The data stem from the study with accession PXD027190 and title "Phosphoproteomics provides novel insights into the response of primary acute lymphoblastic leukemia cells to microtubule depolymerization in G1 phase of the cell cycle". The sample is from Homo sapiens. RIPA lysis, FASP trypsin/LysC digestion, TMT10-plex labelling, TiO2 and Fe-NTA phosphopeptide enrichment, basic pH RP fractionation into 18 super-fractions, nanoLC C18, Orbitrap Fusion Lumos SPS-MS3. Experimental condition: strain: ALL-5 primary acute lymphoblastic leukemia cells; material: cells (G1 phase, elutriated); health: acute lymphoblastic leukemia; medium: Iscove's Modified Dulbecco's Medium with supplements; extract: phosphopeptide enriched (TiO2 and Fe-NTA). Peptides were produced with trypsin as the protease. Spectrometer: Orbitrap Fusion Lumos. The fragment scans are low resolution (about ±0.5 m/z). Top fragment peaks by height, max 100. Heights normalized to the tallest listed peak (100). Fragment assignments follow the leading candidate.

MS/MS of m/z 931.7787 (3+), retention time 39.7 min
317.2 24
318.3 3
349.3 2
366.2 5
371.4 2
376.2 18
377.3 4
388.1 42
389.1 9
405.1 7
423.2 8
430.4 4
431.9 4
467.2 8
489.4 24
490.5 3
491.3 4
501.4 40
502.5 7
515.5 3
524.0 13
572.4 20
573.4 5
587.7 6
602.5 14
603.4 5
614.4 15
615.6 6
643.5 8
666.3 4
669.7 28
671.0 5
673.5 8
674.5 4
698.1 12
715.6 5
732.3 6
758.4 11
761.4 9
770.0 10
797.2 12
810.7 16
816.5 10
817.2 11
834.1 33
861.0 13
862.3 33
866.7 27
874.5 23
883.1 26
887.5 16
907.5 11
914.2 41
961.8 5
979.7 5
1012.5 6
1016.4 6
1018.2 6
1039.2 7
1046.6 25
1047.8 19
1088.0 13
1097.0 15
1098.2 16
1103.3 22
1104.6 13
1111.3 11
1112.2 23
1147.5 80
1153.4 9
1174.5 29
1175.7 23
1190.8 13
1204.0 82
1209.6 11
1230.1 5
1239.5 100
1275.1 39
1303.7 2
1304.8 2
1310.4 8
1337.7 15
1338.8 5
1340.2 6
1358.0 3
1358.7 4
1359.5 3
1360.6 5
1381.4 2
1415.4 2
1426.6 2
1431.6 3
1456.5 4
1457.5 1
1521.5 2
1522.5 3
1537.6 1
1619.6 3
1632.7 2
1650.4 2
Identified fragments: 317.2 = y3 | 388.1 = y4 | 572.4 = y6 | 643.5 = y7 | 758.4 = y8 | 887.5 = y9 | 1016.4 = y10 | 1456.5 = y14 | 1619.6 = y15 | 810.7 = y15^2 | 874.5 = y16^2 | 430.4 = b2 | 614.4 = b4 | 715.6 = b5 | 862.3 = b6 | 1046.6 = b8 | 524.0 = b8^2 | 1174.5 = b9 | 1337.7 = b10 | 698.1 = b11^2 | 1111.3 = b18^2 | 1204.0 = b20^2 | 1239.5 = b21^2 | 1310.4 = b23^2 | 1358.7 = y14-98 | 1521.5 = y15-98 | 761.4 = y15-98^2 | 732.3 = b12-98^2 | 797.2 = b13-98^2 | 1230.1 = b21-18^2 | 501.4 = y5 or b3 | 1098.2 = b19-98^2 or y21-98^2 | 1147.5 = y21^2 or b19^2 | 389.1 = y4 iso1 | 573.4 = y6 iso1 | 615.6 = b4 iso1 | 1047.8 = b8 iso1 | 1338.8 = b10 iso1 | 1457.5 = y14 iso1
Proposed sequence: [+229.1629]-LSAITM[+15.9949]ALQYGS[+79.9663]ESEEDAALAAAR, very likely / [+229.1629]-LSAITM[+15.9949]ALQYGSES[+79.9663]EEDAALAAAR, long shot
Same sequence; the site is what is uncertain.
Error: +0.0 ppm
Explained intensity: 55%
Backbone bonds with an ion: 16 of 23
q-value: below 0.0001
From protein: Protein polybromo-1 (PBRM1, Q86U86)
Protein's organism: Homo sapiens
Order taken from the database: L1-S2, A3-I4, A7-L8, S12-S14, A19-L20